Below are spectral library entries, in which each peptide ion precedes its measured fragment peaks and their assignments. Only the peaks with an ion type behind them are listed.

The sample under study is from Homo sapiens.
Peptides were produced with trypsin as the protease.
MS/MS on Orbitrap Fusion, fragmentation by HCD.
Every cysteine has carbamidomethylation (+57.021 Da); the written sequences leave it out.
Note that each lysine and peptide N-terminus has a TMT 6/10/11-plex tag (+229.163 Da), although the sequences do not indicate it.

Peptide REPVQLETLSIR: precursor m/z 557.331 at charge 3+
158.092	21	y1-NH3
169.133	15	PV-CO internal
175.118	100	y1
193.639	23	b1²⁺
197.127	13	PV internal
215.138	9	TL internal
230.169	48	whole tag
258.161	20	b2²⁺
271.177	11	y2-NH3
306.686	13	b3²⁺
356.221	15	b4²⁺
375.235	19	y3
420.251	67	b5²⁺
476.791	11	b6²⁺
488.317	15	y4
498.287	83	b2-NH3
515.313	11	b2
541.315	53	b7²⁺
551.328	12	precursor-H2O³⁺
551.661	15	precursor-NH3³⁺
569.826	15	y10-NH3²⁺
571.357	11	y5-H2O
582.831	24	b8-H2O²⁺
589.365	58	y5
591.836	60	b8²⁺
595.338	18	b3-NH3
648.375	20	b9²⁺
682.884	12	b10-H2O²⁺
691.891	23	b10²⁺
694.403	33	b4-NH3
700.398	15	y6-H2O
718.406	56	y6
822.462	19	b5-NH3
831.492	50	y7
839.488	12	b5
942.523	14	y8-NH3
959.549	29	y8
1155.667	19	y10
Confidence: 0.99

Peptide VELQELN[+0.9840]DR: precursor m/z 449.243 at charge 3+
158.092	8	y1-NH3
175.119	37	y1
203.066	1	N[+0.9840]D-CO internal
229.118	2	LN[+0.9840] internal
230.169	17	whole tag
231.061	2	N[+0.9840]D internal
273.118	7	y2-NH3
290.145	50	y2
301.242	12	a1
329.237	28	b1
379.177	2	y6-H2O²⁺
388.146	4	y3-NH3
405.171	21	y3
430.285	15	a2
440.271	3	b2-H2O
458.280	100	b2
501.227	2	y4-NH3
518.255	16	y4
543.370	8	a3
553.351	3	b3-H2O
571.363	25	b3
629.283	5	y5-H2O
647.300	17	y5
671.429	2	a4
699.422	8	b4
758.326	8	y6-NH3
811.437	2	b5-NH3
828.470	3	b5
Confidence: 0.99

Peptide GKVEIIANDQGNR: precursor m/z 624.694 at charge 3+
158.092	18	y1-NH3
175.118	48	y1
230.170	100	whole tag
372.261	6	b3²⁺
436.783	52	b4²⁺
457.216	7	y4-NH3
474.240	53	y4
493.324	36	b5²⁺
549.866	23	b6²⁺
585.385	14	b7²⁺
619.020	8	precursor-NH3³⁺
642.409	7	b8²⁺
699.921	26	b9²⁺
774.343	19	y7
887.431	16	y8
1000.523	13	y9
1129.549	8	y10
1228.626	6	y11
Confidence: 0.99